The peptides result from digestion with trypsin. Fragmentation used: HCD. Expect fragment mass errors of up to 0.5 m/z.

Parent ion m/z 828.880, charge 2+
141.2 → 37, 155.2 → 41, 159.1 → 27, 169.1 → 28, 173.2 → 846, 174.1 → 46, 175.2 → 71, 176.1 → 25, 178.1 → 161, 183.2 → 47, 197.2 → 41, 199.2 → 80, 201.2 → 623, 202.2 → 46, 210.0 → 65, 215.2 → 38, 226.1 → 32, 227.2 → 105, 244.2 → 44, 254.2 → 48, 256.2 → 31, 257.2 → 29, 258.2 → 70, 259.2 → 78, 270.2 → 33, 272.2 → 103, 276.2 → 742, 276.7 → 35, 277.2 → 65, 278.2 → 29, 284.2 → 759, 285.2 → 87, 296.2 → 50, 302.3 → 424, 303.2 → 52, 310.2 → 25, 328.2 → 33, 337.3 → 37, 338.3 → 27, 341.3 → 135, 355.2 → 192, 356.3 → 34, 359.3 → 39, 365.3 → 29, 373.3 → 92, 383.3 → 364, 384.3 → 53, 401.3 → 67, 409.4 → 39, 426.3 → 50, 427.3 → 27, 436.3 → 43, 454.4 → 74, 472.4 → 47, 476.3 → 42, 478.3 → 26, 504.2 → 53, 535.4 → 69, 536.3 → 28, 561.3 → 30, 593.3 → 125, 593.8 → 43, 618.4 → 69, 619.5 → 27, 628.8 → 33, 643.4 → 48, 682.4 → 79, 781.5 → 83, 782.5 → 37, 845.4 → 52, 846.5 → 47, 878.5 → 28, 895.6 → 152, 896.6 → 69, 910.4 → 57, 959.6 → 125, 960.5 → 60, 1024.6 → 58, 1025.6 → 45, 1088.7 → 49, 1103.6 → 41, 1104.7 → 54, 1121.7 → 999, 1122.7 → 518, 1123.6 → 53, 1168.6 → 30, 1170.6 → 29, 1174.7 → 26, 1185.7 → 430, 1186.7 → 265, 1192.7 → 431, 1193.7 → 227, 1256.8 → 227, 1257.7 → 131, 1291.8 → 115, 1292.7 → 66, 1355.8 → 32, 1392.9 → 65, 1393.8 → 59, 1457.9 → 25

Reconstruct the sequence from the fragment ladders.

The precursor appears at m/z 828.880 with charge 2+; its neutral mass is 1655.745 Da.

Reading the y ions from the C-terminus, with water plus a proton (19.018) as the start:
y1 175.2: +156.2 = R
y2 276.2: +101.0 = T
y4 478.3: +202.1 = tentatively A + M, or D + S, or T + T, order unknown
y5 535.4: +57.1 = G
y6 682.4: +147.0 = a gap consistent with F, or M(+15.99)
y7 845.4: +163.0 = Y
y8 959.6: +114.2 = N
y9 1088.7: +129.1 = E
y10 1185.7: +97.0 = P
y11 1256.8: +71.1 = A
y12 1355.8: +99.0 = V
The whole peptide (MH+) lies 301.0 above the last y ion, matching tentatively D + W, order unknown

b ladder from the N-terminus, baseline proton = 1.007:
b2 201.2: +200.2 = tentatively A + E, or L/I + S, or T + V, order unknown
b3 302.3: +101.1 = T
b4 401.3: +99.0 = V
b5 472.4: +71.1 = A

Partial sequence: [200.2]TVAPENY[147.0]G[202.1]TR.

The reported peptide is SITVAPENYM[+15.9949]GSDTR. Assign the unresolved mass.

- SI: calculated 200.116, observed 200.2
- M[+15.9949]: calculated 147.035, observed 147.0
- SD: calculated 202.059, observed 202.1
Its calculated mass is 1655.746 Da, and the precursor gives 1655.745.

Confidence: 99%
Marked peaks: 175.2 y1 | 276.2 y2 | 478.3 y4 | 535.4 y5 | 682.4 y6 | 845.4 y7 | 959.6 y8 | 1088.7 y9 | 1185.7 y10 | 593.3 y10^2 | 1256.8 y11 | 1355.8 y12 | 201.2 b2 | 302.3 b3 | 401.3 b4 | 472.4 b5 | 259.2 y2-NH3 | 1168.6 y10-NH3 | 183.2 b2-H2O | 284.2 b3-H2O | 383.3 b4-H2O | 454.4 b5-H2O | 1104.7 b10-H2O | 173.2 a2 | 373.3 y3-H2O or a4 | 384.3 b4-H2O+i | 536.3 y5+i | 960.5 y8+i | 1186.7 y10+i | 1257.7 y11+i